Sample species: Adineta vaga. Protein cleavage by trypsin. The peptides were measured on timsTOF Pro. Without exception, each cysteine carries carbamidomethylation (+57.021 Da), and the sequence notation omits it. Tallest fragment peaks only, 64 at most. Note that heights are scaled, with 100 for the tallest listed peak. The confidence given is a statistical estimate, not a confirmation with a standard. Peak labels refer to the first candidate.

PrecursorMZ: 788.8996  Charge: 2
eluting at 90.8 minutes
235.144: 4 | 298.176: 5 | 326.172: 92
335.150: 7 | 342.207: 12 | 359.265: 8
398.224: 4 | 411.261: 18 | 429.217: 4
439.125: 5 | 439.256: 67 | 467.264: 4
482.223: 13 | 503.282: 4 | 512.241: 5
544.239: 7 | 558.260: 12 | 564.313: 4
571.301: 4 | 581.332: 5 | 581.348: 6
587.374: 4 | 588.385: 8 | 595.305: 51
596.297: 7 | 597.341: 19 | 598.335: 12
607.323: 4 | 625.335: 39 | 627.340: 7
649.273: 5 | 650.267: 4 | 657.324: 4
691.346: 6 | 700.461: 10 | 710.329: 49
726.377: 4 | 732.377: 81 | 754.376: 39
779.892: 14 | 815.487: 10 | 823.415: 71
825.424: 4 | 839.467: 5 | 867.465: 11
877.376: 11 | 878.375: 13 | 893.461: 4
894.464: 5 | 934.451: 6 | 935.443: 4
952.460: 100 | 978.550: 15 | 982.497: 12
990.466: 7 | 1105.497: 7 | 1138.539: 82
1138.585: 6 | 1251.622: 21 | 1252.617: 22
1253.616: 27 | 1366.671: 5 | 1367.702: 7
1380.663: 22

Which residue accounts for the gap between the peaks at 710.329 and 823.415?
Peak-to-peak difference 113.086; matches leucine or isoleucine (L/I), residue mass 113.084.

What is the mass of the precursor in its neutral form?
Applying (m/z − 1.00728) × 2 yields 1575.785 Da.

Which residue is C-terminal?
R, that is, arginine.

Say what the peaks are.
a3 (298.176); b3 (326.172); y2 (335.150); a4 (411.261); internal ELW (429.217); b4 (439.256); y3 (482.223); internal WEID (544.239); internal ELWE (558.260); y4 (595.305); a5 (597.341); b5-H2O (607.323); b5 (625.335); y5 (710.329); b6 (754.376); prec-H2O++ (779.892); y6 (823.415); a7 (839.467); b7 (867.465); y7-H2O (934.451); y7 (952.460); b8 (982.497); y8 (1138.539); y9 (1251.622); y9 M+1 (1252.617); y9 M+2 (1253.616); y10 (1380.663)

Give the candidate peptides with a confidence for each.
PVELWEIDLFCR (prob. 0.85); else PVEIWEIDLFCR (prob. 0.05); else PVELWEIDIFCR (prob. 0.05)
These differ only by I and L, which have the same mass.

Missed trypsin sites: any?
Zero missed sites.